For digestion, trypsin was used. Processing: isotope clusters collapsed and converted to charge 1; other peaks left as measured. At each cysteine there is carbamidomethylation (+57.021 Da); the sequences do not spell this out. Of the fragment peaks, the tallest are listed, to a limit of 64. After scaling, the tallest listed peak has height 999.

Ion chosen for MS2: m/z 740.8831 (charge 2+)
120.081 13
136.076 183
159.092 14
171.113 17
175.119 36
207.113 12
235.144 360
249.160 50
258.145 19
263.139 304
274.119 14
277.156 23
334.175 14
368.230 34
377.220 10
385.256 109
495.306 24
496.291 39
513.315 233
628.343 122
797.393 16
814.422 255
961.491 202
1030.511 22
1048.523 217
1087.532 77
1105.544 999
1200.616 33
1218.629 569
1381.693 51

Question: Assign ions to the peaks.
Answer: 175.119 [y1 +R], 385.256 [y3 +PL], 513.315 [y4 +Q], 628.343 [y5 +D], 814.422 [y6 +W], 961.491 [y7 +F], 1048.523 [y8 +S], 1105.544 [y9 +G], 1218.629 [y10 +I], 1381.693 [y11 +Y], 263.139 [b2 +VY], 368.230 [y3-NH3], 495.306 [y4-H2O], 496.291 [y4-NH3], 797.393 [y6-NH3], 1030.511 [y8-H2O], 1087.532 [y9-H2O], 1200.616 [y10-H2O], 235.144 [a2], 171.113 [internal IG], 249.160 [internal YI-CO], 258.145 [internal IGS], 277.156 [internal YI], 334.175 [internal YIG], 120.081 [immonium F], 136.076 [immonium Y], 159.092 [immonium W]

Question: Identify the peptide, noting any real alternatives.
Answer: VYIGSFWDQPLR (prob. 99%)

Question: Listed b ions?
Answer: b2.

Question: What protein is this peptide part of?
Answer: EH domain-containing protein 3 (LOC118278304, A0A9R0DHG6, Spodoptera frugiperda), residues 249 to 260 (shared; other genes: 2).